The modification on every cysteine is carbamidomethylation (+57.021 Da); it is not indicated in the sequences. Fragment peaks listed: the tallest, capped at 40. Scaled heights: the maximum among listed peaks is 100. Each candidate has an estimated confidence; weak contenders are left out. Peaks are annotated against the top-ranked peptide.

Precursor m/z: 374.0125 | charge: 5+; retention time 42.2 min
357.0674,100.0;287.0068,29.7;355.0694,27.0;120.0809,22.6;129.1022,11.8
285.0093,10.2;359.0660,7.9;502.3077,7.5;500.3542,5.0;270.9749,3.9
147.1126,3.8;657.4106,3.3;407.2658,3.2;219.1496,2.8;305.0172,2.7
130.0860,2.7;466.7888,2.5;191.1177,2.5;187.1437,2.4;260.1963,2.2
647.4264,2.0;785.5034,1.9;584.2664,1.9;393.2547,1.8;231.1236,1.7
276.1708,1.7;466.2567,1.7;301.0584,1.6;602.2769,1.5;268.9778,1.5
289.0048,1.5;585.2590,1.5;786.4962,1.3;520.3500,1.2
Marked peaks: 147.1126: y1 | 260.1963: y2 | 407.2658: y3 | 520.3500: y4 | 657.4106: y5 | 785.5034: y6 | 393.2547: y6(2+) | 466.7888: y7(2+) | 502.3077: y8(2+) | 276.1708: b2 | 129.1022: y1-H2O | 130.0860: y1-NH3 | 120.0809: Imm-F
Likeliest peptide: FKEENTIAFKHLFLK at M+1 90%
Calculated monoisotopic mass: 1864.0247 Da
Share of listed intensity explained: 24%
Backbone bonds with an ion: 9 of 14
Protein's organism: Homo sapiens
Precursor neutral mass: 1865.026 Da (M+1 peak)
Order not shown by the fragments: F1-K2, E3-I7

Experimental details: In terms of species, the sample is from Homo sapiens. How were the ions fragmented? By HCD.